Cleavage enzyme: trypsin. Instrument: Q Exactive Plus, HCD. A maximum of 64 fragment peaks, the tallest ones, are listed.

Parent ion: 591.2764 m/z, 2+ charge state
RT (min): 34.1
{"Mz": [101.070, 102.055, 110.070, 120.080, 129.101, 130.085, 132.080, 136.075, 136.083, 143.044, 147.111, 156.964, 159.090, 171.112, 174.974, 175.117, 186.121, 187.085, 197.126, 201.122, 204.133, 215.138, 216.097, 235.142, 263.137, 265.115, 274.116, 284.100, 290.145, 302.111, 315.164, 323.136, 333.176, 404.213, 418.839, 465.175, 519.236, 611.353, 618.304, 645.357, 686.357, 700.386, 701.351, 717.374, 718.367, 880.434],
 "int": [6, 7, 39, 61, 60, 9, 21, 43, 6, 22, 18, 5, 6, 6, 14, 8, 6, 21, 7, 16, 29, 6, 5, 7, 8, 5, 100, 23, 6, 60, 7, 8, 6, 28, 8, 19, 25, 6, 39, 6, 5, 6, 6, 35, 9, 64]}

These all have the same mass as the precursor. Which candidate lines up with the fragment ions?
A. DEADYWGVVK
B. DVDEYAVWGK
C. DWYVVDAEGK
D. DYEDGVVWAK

C

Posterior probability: 0.99
Fragment matches: 147.111: y(1), 204.133: y(2), 333.176: y(3), 404.213: y(4), 519.236: y(5), 618.304: y(6), 717.374: y(7), 880.434: y(8), 302.111: b(2), 465.175: b(3), 129.101: y(1)-H2O, 130.085: y(1)-NH3, 186.121: y(2)-H2O, 315.164: y(3)-H2O, 284.100: b(2)-H2O, 274.116: a(2), 235.142: int. YV-CO, 263.137: int. YV, 102.055: E immonium, 136.075: Y immonium, 159.090: W immonium